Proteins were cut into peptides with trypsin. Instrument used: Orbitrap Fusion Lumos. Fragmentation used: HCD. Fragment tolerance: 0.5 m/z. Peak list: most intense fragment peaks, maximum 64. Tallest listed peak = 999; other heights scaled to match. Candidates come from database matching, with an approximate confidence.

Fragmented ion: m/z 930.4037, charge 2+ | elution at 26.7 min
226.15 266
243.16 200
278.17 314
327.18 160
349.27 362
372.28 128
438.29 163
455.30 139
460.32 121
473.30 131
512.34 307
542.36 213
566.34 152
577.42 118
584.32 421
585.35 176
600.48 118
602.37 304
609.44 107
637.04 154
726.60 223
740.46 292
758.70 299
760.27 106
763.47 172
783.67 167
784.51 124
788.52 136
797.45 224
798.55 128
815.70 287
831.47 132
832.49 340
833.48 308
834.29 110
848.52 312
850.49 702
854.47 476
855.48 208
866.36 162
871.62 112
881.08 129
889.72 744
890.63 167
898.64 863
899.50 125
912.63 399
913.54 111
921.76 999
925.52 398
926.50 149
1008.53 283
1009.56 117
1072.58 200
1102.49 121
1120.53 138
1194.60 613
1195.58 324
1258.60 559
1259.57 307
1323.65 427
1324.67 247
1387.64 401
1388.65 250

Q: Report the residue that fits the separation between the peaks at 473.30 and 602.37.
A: The residue matching the gap of 129.07 is glutamate (E), residue mass 129.04.

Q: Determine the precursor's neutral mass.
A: The m/z less the proton mass (1.00728), all multiplied by 2, is 1858.793 Da.

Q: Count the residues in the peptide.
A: Number of residues: 17.

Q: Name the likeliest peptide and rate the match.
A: ETNKEGEM[+15.9949]AGGPMYAMK - secure

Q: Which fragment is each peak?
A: 278.17 y2; 327.18 b3-18; 349.27 y3; 455.30 b4-18; 473.30 b4; 512.34 y4; 584.32 b5-18; 602.37 b5; 609.44 b12^2; 740.46 y6; 758.70 y14^2; 788.52 b7; 797.45 y7; 798.55 y7 iso1; 815.70 y15^2; 854.47 y8; 855.48 y8 iso1; 921.76 parent-18^2; 925.52 y9; 926.50 y9 iso1; 1072.58 y10; 1102.49 b11-18; 1120.53 b11; 1258.60 y12; 1259.57 y12 iso1; 1387.64 y13; 1388.65 y13 iso1

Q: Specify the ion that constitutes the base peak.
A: At m/z 921.76 the ion is parent-18^2, which denotes the whole peptide after loss of water.

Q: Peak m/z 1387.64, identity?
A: The annotation at m/z 1387.64 is y13, which stands for the last 13 residues (EGEMAGGPMYAMK), charge 1+.

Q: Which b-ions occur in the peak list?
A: b4, b5, b7, b11 and b12.

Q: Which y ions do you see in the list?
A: y2, y3, y4, y6, y7, y8, y9, y10, y12, y13, y14 and y15.